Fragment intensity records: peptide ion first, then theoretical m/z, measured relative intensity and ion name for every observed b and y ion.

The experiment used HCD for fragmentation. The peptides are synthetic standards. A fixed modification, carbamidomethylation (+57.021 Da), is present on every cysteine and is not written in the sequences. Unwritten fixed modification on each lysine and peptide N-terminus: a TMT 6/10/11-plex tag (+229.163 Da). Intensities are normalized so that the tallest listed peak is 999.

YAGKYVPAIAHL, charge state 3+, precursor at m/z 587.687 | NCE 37
[269.161,460] y2+;
[340.198,100] y3+;
[393.234,40] b1+;
[439.779,70] b4++;
[453.282,10] y4+;
[464.271,20] b2+;
[521.310,280] b5++;
[570.845,909] b6++;
[619.371,60] b7++;
[621.372,20] y6+;
[654.889,999] b8++;
[711.431,430] b9++;
[720.440,10] y7+;
[746.950,340] b10++;
[1041.613,20] b5+;
[1140.682,30] b6+

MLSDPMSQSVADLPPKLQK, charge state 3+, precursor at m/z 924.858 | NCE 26
[361.211,120] b1+;
[376.276,210] y1+;
[474.295,120] b2+;
[487.842,20] y4++;
[504.334,80] y2+;
[536.368,100] y5++;
[561.327,80] b3+;
[584.895,999] y6++;
[617.418,90] y3+;
[641.437,390] y7++;
[676.354,819] b4+;
[698.950,40] y8++;
[734.469,60] y9++;
[773.406,70] b5+;
[784.003,20] y10++;
[827.519,20] y11++;
[891.548,40] y12++;
[904.447,270] b6+;
[935.064,30] y13++;
[974.676,50] y4+;
[991.479,130] b7+;
[1049.111,150] y15++;
[1071.729,300] y5+;
[1078.578,20] b16++;
[1119.538,100] b8+;
[1168.782,809] y6+;
[1206.570,90] b9+;
[1281.866,80] y7+;
[1305.638,40] b10+;
[1376.675,30] b11+;
[1396.893,70] y8+;
[1467.930,90] y9+;
[1491.702,270] b12+;
[1604.786,90] b13+

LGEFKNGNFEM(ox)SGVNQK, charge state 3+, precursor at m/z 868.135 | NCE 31
[343.254,333] b1+;
[376.276,666] y1+;
[618.377,666] y3+;
[659.880,666] b8++;
[733.414,666] b9++;
[774.467,666] y5+;
[797.935,999] b10++;
[861.499,666] y6+;
[871.453,333] b11++

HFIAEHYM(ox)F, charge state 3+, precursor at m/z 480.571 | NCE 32
[166.086,130] y1+;
[184.118,90] b1++;
[257.652,130] b2++;
[313.122,50] y2+;
[314.194,50] b3++;
[349.713,70] b4++;
[367.229,999] b1+;
[414.234,160] b5++;
[476.185,50] y3+;
[482.764,629] b6++;
[514.298,879] b2+;
[564.295,90] b7++;
[613.244,90] y4+;
[627.382,150] b3+;
[637.813,30] b8++;
[698.419,160] b4+;
[742.286,30] y5+;
[813.324,250] y6+;
[827.461,659] b5+;
[926.408,50] y7+;
[964.520,30] b6+

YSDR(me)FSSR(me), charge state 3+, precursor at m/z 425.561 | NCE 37
[189.135,809] y1+;
[255.637,50] y4++;
[276.167,240] y2+;
[340.696,999] y5++;
[363.199,799] y3+;
[383.208,160] b4++;
[393.234,280] b1+;
[398.209,50] y6++;
[441.725,280] y7++;
[480.266,250] b2+;
[500.258,80] b6++;
[510.267,869] y4+;
[543.775,140] b7++;
[595.292,579] b3+

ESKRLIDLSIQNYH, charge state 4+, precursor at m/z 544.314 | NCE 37
[156.077,999] y1+;
[319.140,120] y2+;
[320.539,60] b4+++;
[358.234,10] b5+++;
[359.213,20] b1+;
[395.929,10] b6+++;
[402.255,10] b3++;
[433.183,30] y3+;
[434.271,619] b7+++;
[471.966,50] b8+++;
[480.306,10] b4++;
[500.977,320] b9+++;
[536.848,20] b5++;
[538.671,260] b10+++;
[561.242,30] y4+;
[581.357,569] b11+++;
[593.390,20] b6++;
[619.372,490] b12+++;
[650.903,200] b7++;
[673.726,80] b13+++;
[707.445,50] b8++;
[750.961,340] b9++;
[761.358,20] y6+;
[807.503,190] b10++;
[871.532,190] b11++;
[874.442,40] y7+;
[928.554,210] b12++